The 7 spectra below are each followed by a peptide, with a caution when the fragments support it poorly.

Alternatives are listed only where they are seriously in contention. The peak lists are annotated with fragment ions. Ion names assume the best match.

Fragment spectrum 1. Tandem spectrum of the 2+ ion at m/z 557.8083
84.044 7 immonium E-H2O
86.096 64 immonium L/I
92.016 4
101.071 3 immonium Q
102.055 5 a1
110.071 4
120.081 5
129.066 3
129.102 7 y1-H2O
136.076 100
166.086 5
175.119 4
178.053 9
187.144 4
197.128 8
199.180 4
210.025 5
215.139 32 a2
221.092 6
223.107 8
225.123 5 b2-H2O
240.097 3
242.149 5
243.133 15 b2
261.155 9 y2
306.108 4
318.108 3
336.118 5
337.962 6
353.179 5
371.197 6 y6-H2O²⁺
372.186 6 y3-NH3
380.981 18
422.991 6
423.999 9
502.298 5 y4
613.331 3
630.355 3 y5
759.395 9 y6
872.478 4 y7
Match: ELIEQLQNK
How sure: 98%
Elemental formula: C48H83N13O17
Bond coverage: 5 of 8

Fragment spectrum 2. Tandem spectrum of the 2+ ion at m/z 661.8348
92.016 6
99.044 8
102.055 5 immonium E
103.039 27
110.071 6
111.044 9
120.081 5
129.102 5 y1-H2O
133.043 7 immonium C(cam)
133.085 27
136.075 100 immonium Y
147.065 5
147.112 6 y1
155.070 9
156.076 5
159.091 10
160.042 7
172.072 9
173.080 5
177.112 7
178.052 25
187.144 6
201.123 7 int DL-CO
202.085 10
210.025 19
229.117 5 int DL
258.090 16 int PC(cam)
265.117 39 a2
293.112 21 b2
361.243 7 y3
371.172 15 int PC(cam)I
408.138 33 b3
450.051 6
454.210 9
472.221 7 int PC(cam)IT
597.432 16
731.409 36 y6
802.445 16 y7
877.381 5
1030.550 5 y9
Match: YEDLAPC(cam)ITLK
How sure: 99%
Elemental formula: C59H95N13O19S
Bond coverage: 6 of 10
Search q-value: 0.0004
Taxon: Mus musculus

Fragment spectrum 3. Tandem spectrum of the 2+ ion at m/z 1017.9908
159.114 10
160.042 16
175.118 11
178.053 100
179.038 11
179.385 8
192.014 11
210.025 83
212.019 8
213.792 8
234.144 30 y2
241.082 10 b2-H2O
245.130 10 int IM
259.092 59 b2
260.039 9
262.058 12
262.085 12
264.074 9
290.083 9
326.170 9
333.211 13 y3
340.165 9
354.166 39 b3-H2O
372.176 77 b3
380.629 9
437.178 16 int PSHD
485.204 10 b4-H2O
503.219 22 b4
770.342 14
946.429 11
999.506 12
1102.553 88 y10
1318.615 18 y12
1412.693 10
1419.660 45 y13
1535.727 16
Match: EEIMITSEPSHDSFVVSK
How sure: 90%
Elemental formula: C88H139N21O32S
Bond coverage: 8 of 17
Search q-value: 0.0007
Taxon: Mus musculus

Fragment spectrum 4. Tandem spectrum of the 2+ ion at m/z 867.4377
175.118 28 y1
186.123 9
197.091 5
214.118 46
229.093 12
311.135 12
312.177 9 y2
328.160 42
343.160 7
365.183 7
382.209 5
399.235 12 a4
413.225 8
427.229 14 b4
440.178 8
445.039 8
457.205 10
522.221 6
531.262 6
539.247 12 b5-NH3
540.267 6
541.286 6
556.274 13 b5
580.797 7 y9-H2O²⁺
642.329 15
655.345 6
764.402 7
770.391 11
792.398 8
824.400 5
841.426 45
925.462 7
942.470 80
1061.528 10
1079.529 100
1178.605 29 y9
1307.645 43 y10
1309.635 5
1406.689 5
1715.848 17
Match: ANQLELETHTREHR
How sure: 90%
Elemental formula: C71H116N26O25
Bond coverage: 4 of 13
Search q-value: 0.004
Taxon: Mus musculus

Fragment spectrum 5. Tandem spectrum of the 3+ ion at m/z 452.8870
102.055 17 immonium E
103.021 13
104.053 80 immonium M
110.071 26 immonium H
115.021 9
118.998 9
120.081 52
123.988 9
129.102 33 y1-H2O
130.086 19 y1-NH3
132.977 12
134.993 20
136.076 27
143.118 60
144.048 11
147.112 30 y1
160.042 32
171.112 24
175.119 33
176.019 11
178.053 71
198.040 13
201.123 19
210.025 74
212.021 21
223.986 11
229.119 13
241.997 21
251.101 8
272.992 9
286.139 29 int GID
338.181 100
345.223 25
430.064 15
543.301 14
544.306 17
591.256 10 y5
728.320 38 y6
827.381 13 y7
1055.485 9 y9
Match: MGIDLVHDEAEK
How sure: 90%
Elemental formula: C57H93N15O21S
Bond coverage: 5 of 11
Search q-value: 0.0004
Taxon: Mus musculus

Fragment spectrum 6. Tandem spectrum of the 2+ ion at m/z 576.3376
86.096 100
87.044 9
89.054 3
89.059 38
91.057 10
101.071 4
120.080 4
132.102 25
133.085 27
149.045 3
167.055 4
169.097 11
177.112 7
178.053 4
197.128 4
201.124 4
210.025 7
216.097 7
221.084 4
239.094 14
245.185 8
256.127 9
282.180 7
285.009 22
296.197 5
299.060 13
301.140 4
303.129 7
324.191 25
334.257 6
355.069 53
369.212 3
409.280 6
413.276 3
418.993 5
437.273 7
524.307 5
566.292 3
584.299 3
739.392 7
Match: no peptide assigned

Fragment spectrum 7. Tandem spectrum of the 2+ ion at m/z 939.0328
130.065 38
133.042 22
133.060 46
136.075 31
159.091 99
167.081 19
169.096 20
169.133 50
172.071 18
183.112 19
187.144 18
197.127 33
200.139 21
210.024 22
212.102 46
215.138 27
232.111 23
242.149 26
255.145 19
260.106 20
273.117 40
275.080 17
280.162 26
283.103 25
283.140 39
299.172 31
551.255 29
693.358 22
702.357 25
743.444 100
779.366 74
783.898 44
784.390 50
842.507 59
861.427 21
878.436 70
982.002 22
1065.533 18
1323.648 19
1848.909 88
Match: unidentified

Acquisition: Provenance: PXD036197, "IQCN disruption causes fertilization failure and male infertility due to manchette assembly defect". Species of origin: Mus musculus. The study examines how loss of the IQ-motif protein IQCN causes sperm head defects and fertilization failure. Calmodulin was immunoprecipitated from testes of wild-type and Iqcn knockout mice (two per group) and co-precipitated proteins were quantified label-free by LC-MS to find calmodulin-binding proteins altered by IQCN loss. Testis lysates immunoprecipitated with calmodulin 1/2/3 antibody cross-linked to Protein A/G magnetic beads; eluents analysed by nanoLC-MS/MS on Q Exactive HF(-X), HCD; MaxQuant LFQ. Protein digestion was performed with trypsin. MS instrument: Q Exactive HF. Fragments with a clear isotope pattern were recalculated as singly charged ions.